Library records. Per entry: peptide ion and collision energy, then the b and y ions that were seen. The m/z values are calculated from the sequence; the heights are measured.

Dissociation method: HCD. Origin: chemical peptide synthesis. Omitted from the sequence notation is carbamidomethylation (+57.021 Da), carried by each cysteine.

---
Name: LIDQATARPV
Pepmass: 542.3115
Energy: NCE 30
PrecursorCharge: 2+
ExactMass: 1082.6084
mz: [970.532,869.484,857.448,742.421,614.362,543.325,541.298,470.261,442.277,429.227,371.240,342.202,227.175,215.139,118.086]
int: [8.0,7.0,100.0,21.0,41.0,36.0,4.0,8.0,15.0,3.0,4.0,9.0,28.0,17.0,3.0]
annotation: ["y9","b8","y8","y7","y6","y5","b5","b4","y4","y8^2","y3","b3","b2","y2","y1"]

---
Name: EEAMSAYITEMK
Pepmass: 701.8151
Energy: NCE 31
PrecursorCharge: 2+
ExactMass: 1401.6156
mz: [1144.538,1073.501,942.460,855.428,784.391,621.328,508.244,407.196,330.130,278.153,259.092,147.113]
int: [30.0,41.0,100.0,25.0,43.0,14.0,35.0,12.0,29.0,21.0,30.0,16.0]
annotation: ["y10","y9","y8","y7","y6","y5","y4","y3","b3","y2","b2","y1"]

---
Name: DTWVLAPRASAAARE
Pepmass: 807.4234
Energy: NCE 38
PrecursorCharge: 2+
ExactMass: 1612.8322
mz: [1310.685,1239.648,1168.611,1112.617,1097.574,999.533,939.505,928.496,749.910,733.897,699.386,686.351,675.342,615.314,606.346,604.305,556.812,517.273,502.230,500.270,464.752,446.236,403.161,304.162,217.082,148.060]
int: [5.9,4.7,2.4,4.7,2.4,3.5,4.7,7.1,91.7,21.2,7.1,3.5,18.8,8.2,7.1,9.4,10.6,5.9,49.4,17.7,17.7,4.7,100.0,5.9,18.8,12.9]
annotation: ["b13","b12","b11","y11","b10","y10","b8","y9","y14^2","b14^2","y13^2","b6","y7","b5","y12^2","y6","y11^2","y5","b4","y10^2","y9^2","y4","b3","y2","b2","y1"]

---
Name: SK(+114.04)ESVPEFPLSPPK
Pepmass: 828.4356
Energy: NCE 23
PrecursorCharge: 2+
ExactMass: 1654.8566
mz: [1326.694,1315.653,1228.621,1197.651,1110.619,1018.484,1011.551,914.498,871.416,785.456,784.920,645.320,638.387,546.252,459.220,428.250,341.218,330.177,244.166]
int: [16.0,11.0,2.0,14.0,7.0,5.0,100.0,2.0,2.0,4.0,2.0,59.0,9.0,4.0,12.0,4.0,18.0,10.0,2.0]
annotation: ["y12","b11","b10","y11","y10","b8","y9","y8","b7","y7","y13^2","b5","y6","b4","b3","y4","y3","b2","y2"]

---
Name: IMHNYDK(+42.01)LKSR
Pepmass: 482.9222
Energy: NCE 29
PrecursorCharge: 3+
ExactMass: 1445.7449
mz: [1065.569,951.526,944.429,788.462,774.324,673.436,667.338,601.817,593.308,533.288,503.330,496.234,476.267,394.735,390.246,382.191,337.221,262.151,252.169,245.132,175.119]
int: [16.9,13.0,3.9,9.1,3.9,9.1,24.7,100.0,10.4,51.9,11.7,2.6,19.5,3.9,19.5,9.1,14.3,13.0,2.6,3.9,10.4]
annotation: ["y8","y7","b7","y6","b6","y5","y10^2","y9^2","b9^2","y8^2","y4","b4","y7^2","y6^2","y3","b3","y5^2","y2","y4^2","b2","y1"]

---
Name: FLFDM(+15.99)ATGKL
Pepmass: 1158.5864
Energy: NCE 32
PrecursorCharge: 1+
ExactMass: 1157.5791
mz: [898.434,842.375,751.365,741.328,670.291,636.339,523.255,489.303,418.266,408.228,317.218,261.160,260.197]
int: [48.0,26.0,30.0,32.0,23.0,68.0,72.0,87.0,100.0,16.0,39.0,98.0,41.0]
annotation: ["y8","b7","y7","b6","b5","y6","b4","y5","y4","b3","y3","b2","y2"]

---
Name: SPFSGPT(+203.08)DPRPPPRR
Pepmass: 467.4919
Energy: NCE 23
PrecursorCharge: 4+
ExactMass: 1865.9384
mz: [992.421,561.625,512.602,483.592,476.214,464.585,438.270,419.193,332.160,292.516,185.092,175.119]
int: [4.0,3.0,3.0,3.0,3.0,3.0,79.0,5.0,7.0,100.0,11.0,3.0]
annotation: ["b8","y13^3","y12^3","y11^3","b5","y10^3","y7^2","b4","b3","y7^3","b2","y1"]

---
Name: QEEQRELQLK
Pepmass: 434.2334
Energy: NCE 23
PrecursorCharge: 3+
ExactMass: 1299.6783
mz: [913.437,630.382,586.817,522.296,521.252,501.340,457.775,457.222,393.745,388.255,387.151,260.197,258.108,251.173,147.113]
int: [1.0,8.0,34.0,100.0,2.0,13.0,89.0,2.0,60.0,12.0,5.0,13.0,6.0,1.0,18.0]
annotation: ["b7","y5","y9^2","y8^2","b8^2","y4","y7^2","b7^2","y6^2","y3","b3","y2","b2","y4^2","y1"]

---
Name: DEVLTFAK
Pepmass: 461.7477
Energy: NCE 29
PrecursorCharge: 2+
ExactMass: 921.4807
mz: [807.461,678.419,579.350,466.266,457.229,365.218,344.145,339.713,290.179,245.077,218.150,147.113]
int: [5.0,75.0,72.0,46.0,2.0,17.0,16.0,4.0,2.0,100.0,14.0,27.0]
annotation: ["y7","y6","y5","y4","b4","y3","b3","y6^2","y5^2","b2","y2","y1"]

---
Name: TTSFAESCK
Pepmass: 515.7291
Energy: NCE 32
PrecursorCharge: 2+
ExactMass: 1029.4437
mz: [929.403,828.356,741.324,594.255,523.218,394.175,371.165,307.143,203.103,147.113]
int: [10.0,100.0,33.0,55.0,25.0,35.0,4.0,18.0,35.0,11.0]
annotation: ["y8","y7","y6","y5","y4","y3","y6^2","y2","b2","y1"]

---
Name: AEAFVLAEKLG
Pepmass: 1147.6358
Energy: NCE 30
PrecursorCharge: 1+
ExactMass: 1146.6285
mz: [1072.604,959.520,831.425,729.451,702.382,631.345,630.382,518.261,517.298,446.261,419.193,317.218,272.124,201.087]
int: [75.0,10.0,29.0,10.0,53.0,74.0,21.0,100.0,29.0,18.0,87.0,42.0,75.0,30.0]
annotation: ["b10","b9","b8","y7","b7","b6","y6","b5","y5","y4","b4","y3","b3","b2"]

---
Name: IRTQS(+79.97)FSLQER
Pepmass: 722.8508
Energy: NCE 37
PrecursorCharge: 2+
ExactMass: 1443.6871
mz: [779.405,632.336,545.304,499.299,432.220,304.162,270.192,175.119]
int: [40.0,23.0,14.0,13.0,14.0,14.0,14.0,100.0]
annotation: ["y6","y5","y4","b4","y3","y2","b2","y1"]